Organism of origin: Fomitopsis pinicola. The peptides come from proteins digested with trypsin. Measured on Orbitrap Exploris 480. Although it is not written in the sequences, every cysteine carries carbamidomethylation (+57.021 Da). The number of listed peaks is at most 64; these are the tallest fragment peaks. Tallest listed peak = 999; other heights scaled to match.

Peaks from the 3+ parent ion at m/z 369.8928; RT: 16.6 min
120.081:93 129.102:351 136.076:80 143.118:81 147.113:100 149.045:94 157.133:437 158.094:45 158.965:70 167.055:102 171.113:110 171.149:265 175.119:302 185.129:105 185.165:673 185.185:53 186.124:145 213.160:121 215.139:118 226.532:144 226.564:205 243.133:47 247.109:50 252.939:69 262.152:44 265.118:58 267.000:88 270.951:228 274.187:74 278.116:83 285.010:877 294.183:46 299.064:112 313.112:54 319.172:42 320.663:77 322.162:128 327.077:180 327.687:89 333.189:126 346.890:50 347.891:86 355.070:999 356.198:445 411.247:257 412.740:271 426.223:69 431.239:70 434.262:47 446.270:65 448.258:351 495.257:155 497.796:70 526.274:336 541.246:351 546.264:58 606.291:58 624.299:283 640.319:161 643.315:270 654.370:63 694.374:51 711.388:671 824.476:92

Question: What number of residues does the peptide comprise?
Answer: The peptide has 10 residues.

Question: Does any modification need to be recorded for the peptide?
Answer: Negative.

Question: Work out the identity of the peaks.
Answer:
y1: 175.119
y2: 274.187
y3: 411.247
y4: 526.274
y5: 654.370
y5++: 327.687
y6: 711.388
y6++: 356.198
y7: 824.476
y7++: 412.740
y8++: 448.258
y9++: 497.796
b2: 213.160
y1-NH3: 158.094
y5-NH3++: 319.172
a2: 185.165

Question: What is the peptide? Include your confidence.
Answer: LVALGKDHVR, probability 0.99

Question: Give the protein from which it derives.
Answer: NADP-dependent oxidoreductase domain-containing protein (FOMPIDRAFT_1022863, S8FMI1, Fomitopsis schrenkii), residues 286 to 295.

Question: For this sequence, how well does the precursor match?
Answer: A theoretical m/z of 369.8926 puts the error at +0.5 ppm.

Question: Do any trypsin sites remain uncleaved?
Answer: n = 1; after K6.

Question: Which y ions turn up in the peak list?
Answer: y1, y2, y3, y4, y5, y6, y7, y8 and y9.